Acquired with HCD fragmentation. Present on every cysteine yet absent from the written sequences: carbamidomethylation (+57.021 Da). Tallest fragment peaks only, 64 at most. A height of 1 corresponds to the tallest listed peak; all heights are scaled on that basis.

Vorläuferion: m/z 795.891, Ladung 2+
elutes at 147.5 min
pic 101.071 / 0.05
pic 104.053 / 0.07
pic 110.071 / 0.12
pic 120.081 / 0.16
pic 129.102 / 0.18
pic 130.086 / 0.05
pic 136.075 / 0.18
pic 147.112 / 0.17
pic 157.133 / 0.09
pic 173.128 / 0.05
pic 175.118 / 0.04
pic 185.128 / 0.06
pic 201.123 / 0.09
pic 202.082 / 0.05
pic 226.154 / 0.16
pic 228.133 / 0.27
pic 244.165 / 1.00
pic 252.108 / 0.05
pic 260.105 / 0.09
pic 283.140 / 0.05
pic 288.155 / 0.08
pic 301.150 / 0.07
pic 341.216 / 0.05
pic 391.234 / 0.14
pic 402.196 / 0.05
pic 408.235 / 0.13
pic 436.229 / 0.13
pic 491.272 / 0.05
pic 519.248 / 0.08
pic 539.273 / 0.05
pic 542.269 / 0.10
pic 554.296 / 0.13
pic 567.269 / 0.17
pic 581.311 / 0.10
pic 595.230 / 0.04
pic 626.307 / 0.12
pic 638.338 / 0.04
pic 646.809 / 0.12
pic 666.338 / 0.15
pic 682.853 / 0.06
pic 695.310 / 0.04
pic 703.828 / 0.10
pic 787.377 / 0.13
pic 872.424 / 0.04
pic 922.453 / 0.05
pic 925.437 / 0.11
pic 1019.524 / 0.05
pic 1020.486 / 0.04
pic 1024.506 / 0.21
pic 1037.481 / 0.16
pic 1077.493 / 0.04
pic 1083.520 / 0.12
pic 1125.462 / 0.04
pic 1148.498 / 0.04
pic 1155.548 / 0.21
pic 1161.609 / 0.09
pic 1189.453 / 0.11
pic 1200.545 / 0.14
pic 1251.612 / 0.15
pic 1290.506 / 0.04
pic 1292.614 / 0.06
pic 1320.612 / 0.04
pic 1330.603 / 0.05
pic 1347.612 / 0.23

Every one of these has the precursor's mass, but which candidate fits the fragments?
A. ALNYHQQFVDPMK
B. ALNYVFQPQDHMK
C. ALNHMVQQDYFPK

It's C: ALNHMVQQDYFPK.

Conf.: very strong
Annotated peaks: y2 244.17, internal-LN 228.13, b11 1347.61, y9 1155.55, y8 1024.51, y1-H2O 129.10, imm. Y 136.08, y1 147.11, b5 567.27, imm. F 120.08, y2-H2O 226.15, b9 1037.48, b6 666.34, y3 391.23, b10 1200.55, y4 554.30, precursor-NH3++ 787.38, b4 436.23, a4 408.24, y10++ 646.81, imm. H 110.07, y7 925.44, y11++ 703.83, a2 157.13, b9++ 519.25, imm. M 104.05, b2 185.13, y10 1292.61, a5 539.27, imm. Q 101.07, internal-NH 252.11, y1-NH3 130.09, b8 922.45, y11-NH3++ 695.31, a6 638.34